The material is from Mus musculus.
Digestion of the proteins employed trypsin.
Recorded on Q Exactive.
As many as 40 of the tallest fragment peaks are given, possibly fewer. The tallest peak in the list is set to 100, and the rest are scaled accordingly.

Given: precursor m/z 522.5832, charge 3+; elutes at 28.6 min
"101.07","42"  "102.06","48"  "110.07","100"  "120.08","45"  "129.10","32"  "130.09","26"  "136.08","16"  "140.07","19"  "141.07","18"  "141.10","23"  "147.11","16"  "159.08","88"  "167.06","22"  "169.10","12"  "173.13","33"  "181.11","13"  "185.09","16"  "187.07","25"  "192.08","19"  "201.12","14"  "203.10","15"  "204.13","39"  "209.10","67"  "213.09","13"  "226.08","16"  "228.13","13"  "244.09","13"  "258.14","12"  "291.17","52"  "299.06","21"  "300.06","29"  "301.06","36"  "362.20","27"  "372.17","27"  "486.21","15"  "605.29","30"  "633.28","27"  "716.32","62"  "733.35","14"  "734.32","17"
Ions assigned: none
Ranking: none found